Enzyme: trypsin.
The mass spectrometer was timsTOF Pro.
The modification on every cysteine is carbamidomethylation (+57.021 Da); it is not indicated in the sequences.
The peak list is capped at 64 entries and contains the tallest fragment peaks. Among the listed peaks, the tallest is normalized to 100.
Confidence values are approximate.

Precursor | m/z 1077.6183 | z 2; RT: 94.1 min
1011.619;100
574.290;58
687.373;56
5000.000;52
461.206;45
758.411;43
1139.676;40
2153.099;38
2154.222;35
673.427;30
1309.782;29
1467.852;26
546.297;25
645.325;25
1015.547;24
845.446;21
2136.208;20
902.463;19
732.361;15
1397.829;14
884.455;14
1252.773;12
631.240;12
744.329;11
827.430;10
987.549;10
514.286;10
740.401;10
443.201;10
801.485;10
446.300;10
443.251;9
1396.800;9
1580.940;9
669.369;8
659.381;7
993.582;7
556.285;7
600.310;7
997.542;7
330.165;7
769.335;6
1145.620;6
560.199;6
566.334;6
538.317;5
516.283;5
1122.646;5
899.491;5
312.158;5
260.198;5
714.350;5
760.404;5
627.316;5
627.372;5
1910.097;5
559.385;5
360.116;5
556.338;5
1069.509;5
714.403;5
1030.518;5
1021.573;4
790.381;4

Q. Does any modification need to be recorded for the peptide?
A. No, none to report.

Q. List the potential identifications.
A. MISEIIASGIQPLQNLSVLK
Confidence: 99%

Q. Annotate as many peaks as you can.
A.
260.198 → y(2)
312.158 → internal-ISE-H2O
330.165 → internal-ISE
443.201 → b(4)-H2O
443.251 → internal-ISEI
446.300 → y(4)
461.206 → b(4)
546.297 → a(5)
556.285 → b(5)-H2O
559.385 → y(5)
574.290 → b(5)
659.381 → a(6)
669.369 → b(6)-H2O
673.427 → y(6)
687.373 → b(6)
740.401 → b(7)-H2O
758.411 → b(7)
801.485 → y(7)
827.430 → b(8)-H2O
845.446 → b(8)
884.455 → b(9)-H2O
902.463 → b(9)
987.549 → a(10)
997.542 → b(10)-H2O
1011.619 → y(9)
1015.547 → b(10)
1122.646 → y(10)-NH3
1139.676 → y(10)
1252.773 → y(11)
1309.782 → y(12)
1396.800 → y(13)
1467.852 → y(14)
1580.940 → y(15)
1910.097 → y(18)
2154.222 → prec

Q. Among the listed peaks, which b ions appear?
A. b4, b5, b6, b7, b8, b9 and b10.

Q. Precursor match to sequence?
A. The calculated m/z equals 1077.6138; accordingly, the error equals +4.2 ppm.

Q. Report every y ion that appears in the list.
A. y2, y4, y5, y6, y7, y9, y10, y11, y12, y13, y14, y15 and y18.